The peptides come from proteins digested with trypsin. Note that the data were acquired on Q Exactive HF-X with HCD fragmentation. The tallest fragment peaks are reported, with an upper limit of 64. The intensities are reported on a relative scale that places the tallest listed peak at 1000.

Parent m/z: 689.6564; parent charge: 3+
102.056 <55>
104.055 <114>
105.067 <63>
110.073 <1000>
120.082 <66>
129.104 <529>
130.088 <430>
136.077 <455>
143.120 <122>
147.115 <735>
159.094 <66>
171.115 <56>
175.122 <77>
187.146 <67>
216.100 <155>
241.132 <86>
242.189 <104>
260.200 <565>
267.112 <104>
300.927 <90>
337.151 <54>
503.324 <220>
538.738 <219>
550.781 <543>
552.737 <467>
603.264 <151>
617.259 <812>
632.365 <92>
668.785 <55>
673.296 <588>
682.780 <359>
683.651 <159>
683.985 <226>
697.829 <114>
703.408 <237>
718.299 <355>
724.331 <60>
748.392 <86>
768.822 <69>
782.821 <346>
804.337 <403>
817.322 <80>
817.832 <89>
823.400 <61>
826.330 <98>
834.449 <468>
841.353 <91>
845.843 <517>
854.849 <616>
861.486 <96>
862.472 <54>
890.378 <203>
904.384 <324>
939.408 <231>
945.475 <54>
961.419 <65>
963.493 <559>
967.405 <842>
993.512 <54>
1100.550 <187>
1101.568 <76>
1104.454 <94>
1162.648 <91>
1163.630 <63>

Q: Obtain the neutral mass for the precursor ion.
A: Applying (m/z − 1.00728) × 3 yields 2065.947 Da.

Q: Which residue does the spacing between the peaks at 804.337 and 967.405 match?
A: Subtraction gives 163.068, which matches the residue mass of tyrosine (Y) (163.063).

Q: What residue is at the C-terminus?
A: Lysine, i.e. K.

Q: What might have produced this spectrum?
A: TREGNDMYHEMAESGVLK
Confidence in the match: near certain, 99%

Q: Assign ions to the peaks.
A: imm H (110.073), b8 (967.405), b10^2+ (617.259), y1 (147.115), b15^2+ (854.849), b6 (673.296), y2 (260.200), y9 (963.493), y10^2+ (550.781), y1-H2O (129.104), b15-H2O^2+ (845.843), y8 (834.449), b9^2+ (552.737), imm Y (136.077), y1-NH3 (130.088), b7 (804.337), b11^2+ (682.780), b12^2+ (718.299), b13^2+ (782.821), b16^2+ (904.384), y7 (703.408), a8 (939.408), prec-NH3^3+ (683.985), y5 (503.324), y10 (1100.550), prec-H2O^3+ (683.651), imm M (104.055), y12^2+ (697.829), internal HE (267.112), y2-H2O (242.189), b14^2+ (826.330), y6 (632.365), b2-NH3 (241.132), imm E (102.056), y9-H2O (945.475), b6^2+ (337.151)

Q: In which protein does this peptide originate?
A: ATP synthase subunit beta (atpD, A0AB35FWI9, Leuconostoc gelidum), residues 187 to 204 (shared; other genes: 1).